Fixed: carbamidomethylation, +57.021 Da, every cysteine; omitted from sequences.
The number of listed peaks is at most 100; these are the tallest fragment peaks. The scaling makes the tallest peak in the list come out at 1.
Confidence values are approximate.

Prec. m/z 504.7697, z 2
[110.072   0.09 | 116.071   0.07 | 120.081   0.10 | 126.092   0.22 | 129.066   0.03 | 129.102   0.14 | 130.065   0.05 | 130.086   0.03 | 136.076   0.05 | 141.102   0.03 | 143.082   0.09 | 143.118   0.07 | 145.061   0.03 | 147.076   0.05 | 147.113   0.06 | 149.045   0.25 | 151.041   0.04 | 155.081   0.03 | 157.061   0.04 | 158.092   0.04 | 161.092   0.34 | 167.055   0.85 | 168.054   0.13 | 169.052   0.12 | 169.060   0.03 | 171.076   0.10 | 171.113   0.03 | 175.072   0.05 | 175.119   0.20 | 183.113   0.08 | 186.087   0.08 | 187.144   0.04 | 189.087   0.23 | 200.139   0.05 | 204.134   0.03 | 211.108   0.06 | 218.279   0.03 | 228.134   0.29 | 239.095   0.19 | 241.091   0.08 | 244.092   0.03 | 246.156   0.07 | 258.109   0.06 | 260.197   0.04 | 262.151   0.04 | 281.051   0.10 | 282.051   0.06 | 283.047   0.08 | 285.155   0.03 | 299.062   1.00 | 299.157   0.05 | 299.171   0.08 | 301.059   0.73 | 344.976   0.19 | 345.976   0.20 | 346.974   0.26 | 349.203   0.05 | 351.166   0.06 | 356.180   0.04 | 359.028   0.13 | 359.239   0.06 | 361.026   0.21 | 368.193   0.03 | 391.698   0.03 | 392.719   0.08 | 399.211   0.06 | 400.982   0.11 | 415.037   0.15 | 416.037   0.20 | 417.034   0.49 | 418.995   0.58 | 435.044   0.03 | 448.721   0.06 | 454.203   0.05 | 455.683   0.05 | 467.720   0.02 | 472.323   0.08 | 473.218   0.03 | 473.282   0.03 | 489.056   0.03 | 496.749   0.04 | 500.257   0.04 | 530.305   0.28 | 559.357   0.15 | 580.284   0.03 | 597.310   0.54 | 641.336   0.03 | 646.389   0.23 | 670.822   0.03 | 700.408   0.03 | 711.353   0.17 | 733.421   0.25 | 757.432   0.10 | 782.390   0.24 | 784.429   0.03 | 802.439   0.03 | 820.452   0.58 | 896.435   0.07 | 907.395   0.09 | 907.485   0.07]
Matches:
#1 TSSSSSLIAR | near certain
Elemental formula: C40H73N13O17
Error: +0.1 ppm
Intensity explained: 19%
Protein's organism: Phaffia rhodozyma
Observed mass: 1007.525 Da
Fragment assignments: 175.119 y1 +R | 246.156 y2 +A | 359.239 y3 +I | 472.323 y4 +L | 559.357 y5 +S | 646.389 y6 +S | 733.421 y7 +S | 820.452 y8 +S | 907.485 y9 +S | 189.087 b2 +TS | 158.092 y1-NH3 | 802.439 y8-H2O | 171.076 b2-H2O | 258.109 b3-H2O | 161.092 a2

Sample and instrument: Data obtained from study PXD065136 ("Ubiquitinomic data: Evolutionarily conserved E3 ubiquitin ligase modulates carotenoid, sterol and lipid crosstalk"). The sample was taken from Phaffia rhodozyma. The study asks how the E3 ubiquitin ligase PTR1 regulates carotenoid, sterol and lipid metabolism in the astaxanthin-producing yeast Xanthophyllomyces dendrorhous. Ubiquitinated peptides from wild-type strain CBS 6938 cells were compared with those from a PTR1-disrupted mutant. Sample conditions: strain: CBS 6938; genotype: wild type; material: cells; time: 12 h culture; extract: K-ε-GG ubiquitin remnant peptide enrichment. enzyme=trypsin. Spectra from Q Exactive HF-X, fragmentation method HCD.